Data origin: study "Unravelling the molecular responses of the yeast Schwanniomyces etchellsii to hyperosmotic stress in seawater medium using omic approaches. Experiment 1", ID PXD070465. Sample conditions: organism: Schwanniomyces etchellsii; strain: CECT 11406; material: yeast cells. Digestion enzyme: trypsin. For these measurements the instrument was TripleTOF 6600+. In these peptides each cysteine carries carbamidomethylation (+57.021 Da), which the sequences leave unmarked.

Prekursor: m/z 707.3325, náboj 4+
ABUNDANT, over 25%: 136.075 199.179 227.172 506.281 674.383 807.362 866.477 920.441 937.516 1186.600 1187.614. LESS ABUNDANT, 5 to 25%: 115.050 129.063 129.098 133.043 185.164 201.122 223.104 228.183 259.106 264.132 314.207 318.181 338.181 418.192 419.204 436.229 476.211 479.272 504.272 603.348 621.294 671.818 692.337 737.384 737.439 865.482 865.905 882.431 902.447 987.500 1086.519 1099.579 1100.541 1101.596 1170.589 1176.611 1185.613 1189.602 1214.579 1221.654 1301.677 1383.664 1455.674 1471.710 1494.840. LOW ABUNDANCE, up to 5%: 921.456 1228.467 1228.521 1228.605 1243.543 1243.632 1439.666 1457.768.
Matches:
1. LLENGDKWEQELQYCIDADAPYR: strong, 90%
PTMs: only the fixed ones | Calculated mass: 2825.2967 Da | Precursor mass error: +1.5 ppm | Intensity explained: 35% | Cleavages seen: 9 of 22 | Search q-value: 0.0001
Peak annotations: y2+ 338.181; y4+ 506.281; y5+ 621.294; y6+ 692.337; y7+ 807.362; y8+ 920.441; y10+ 1243.543; b2+ 227.172; b11++ 671.818; y8-H2O+ 902.447; a2+ 199.179; immonium C(cam) 133.043; immonium Y 136.075